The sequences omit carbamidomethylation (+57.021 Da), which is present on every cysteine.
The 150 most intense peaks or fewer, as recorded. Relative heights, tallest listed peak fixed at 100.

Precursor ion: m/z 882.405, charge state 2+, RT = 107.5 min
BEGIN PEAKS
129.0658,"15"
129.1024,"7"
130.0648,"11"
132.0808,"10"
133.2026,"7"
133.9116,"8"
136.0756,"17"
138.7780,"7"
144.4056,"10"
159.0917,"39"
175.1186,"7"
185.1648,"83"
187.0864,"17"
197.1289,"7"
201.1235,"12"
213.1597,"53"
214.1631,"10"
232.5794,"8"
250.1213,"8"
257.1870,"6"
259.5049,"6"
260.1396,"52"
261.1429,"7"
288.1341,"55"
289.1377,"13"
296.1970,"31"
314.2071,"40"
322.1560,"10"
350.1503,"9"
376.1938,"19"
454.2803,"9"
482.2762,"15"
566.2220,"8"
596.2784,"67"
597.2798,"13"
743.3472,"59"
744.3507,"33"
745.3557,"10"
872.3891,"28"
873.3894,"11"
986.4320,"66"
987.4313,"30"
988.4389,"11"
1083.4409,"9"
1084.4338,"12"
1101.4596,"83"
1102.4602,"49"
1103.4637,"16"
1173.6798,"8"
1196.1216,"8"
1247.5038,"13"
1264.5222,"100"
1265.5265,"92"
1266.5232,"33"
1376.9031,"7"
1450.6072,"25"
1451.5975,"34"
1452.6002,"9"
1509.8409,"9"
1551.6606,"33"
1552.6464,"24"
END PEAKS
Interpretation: LVTWYDNEFGYSNR, very high
Mods: none
Theoretical neutral mass: 1762.7951 Da
Backbone bonds with an ion: 10 of 13
Organism: Sparus aurata
Neutral mass: 1762.795 Da
Residues the ladder does not order: L1-V2, G10-Y11, S12-N13
Marked peaks:
* 136.0756 = immonium Y
* 159.0917 = immonium W
* 175.1186 = y1
* 185.1648 = a2
* 201.1235 = internal-VT
* 213.1597 = b2
* 214.1631 = b2 13C
* 260.1396 = internal-TW-CO
* 261.1429 = internal-TW-CO 13C
* 288.1341 = internal-TW
* 289.1377 = internal-TW 13C
* 296.1970 = b3-H2O
* 314.2071 = b3
* 322.1560 = internal-WY-CO
* 350.1503 = internal-WY
* 376.1938 = y3
* 482.2762 = b4-H2O
* 566.2220 = internal-TWYD
* 596.2784 = y5
* 597.2798 = y5 13C
* 743.3472 = y6
* 744.3507 = y6 13C
* 745.3557 = y6 13C2
* 872.3891 = y7
* 873.3894 = y7 13C
* 986.4320 = y8
* 987.4313 = y8 13C
* 988.4389 = y8 13C2
* 1083.4409 = y9-H2O
* 1084.4338 = y9-NH3
* 1101.4596 = y9
* 1102.4602 = y9 13C
* 1103.4637 = y9 13C2
* 1247.5038 = y10-NH3
* 1264.5222 = y10
* 1265.5265 = y10 13C
* 1266.5232 = y10 13C2
* 1450.6072 = y11
* 1551.6606 = y12

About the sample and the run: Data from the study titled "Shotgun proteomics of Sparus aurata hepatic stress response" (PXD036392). The origin of the sample is Sparus aurata. Conditions of this sample: material: liver; trial: overcrowding; time: 54 days. The digestion used trypsin. Instrument for these spectra: Q Exactive.